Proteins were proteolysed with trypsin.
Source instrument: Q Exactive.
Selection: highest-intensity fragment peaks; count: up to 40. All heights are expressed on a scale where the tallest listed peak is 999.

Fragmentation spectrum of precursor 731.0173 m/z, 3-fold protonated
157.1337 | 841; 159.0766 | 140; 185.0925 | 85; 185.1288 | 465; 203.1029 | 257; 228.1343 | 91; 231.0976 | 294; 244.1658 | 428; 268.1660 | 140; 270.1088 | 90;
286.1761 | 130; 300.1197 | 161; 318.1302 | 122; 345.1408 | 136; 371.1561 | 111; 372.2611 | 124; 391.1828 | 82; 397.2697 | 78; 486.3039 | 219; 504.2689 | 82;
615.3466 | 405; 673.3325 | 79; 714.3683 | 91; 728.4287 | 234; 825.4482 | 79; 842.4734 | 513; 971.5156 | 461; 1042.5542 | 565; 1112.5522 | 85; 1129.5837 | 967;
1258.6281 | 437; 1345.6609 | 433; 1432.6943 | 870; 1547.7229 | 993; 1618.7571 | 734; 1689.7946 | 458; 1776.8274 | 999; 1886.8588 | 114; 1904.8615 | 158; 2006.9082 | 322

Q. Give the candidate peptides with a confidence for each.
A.
1. ALTESAADSSESAENIENKPK 0.99

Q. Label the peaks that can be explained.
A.
* 157.1337 = a(2)
* 159.0766 = internal-SA
* 185.1288 = b(2)
* 203.1029 = internal-TE-CO
* 228.1343 = internal-NI
* 231.0976 = internal-TE
* 244.1658 = y(2)
* 268.1660 = b(3)-H2O
* 286.1761 = b(3)
* 300.1197 = internal-TES-H2O
* 318.1302 = internal-TES
* 345.1408 = internal-SAAD
* 372.2611 = y(3)
* 486.3039 = y(4)
* 615.3466 = y(5)
* 673.3325 = y(12)(2+)
* 728.4287 = y(6)
* 825.4482 = y(7)-NH3
* 842.4734 = y(7)
* 971.5156 = y(8)
* 1042.5542 = y(9)
* 1112.5522 = y(10)-NH3
* 1129.5837 = y(10)
* 1258.6281 = y(11)
* 1345.6609 = y(12)
* 1432.6943 = y(13)
* 1547.7229 = y(14)
* 1618.7571 = y(15)
* 1689.7946 = y(16)
* 1776.8274 = y(17)
* 2006.9082 = y(19)

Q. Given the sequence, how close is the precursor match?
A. Error +0.6 ppm vs. calculated m/z 731.0169.

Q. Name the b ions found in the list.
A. b2 and b3.

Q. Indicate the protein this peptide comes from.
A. Transcription termination factor Rho (rho, A0A0B7H1W5, Treponema phagedenis), residues 86 to 106.